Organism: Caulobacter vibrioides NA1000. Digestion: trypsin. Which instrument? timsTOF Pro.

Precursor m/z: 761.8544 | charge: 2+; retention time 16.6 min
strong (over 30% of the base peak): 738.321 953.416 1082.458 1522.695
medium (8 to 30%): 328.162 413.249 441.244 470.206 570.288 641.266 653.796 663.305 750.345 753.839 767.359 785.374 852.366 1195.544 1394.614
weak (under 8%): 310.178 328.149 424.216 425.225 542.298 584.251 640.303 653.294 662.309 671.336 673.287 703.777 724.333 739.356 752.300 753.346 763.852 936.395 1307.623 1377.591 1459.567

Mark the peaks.
y2 +YK 310.178
y3 +C[Carbamidomethyl] 470.206
y4 +N 584.251
y5 +G 641.266
y6 +P 738.321
y7 +N 852.366
y8 +T 953.416
y9 +E 1082.458
y10 +I 1195.544
y11(2+) +Q 662.309
y12 +A 1394.614
b4 328.162
b5 +I 441.244
b6 +E 570.288
b7 +T 671.336
b8 +N 785.374
y8-NH3 936.395
y11-H2O(2+) 653.294
y11-NH3(2+) 653.796
y12-NH3 1377.591
b5-NH3 424.216
b8-H2O 767.359
a5 413.249
p-NH3(2+) 753.346
p 1522.695

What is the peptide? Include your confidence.
AGAQIETNPGNC[Carbamidomethyl]YK
Probability: 99%

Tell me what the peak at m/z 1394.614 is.
mz=1394.614; ion=y12; description=the last 12 residues (AQIETNPGNCYK), charge 1+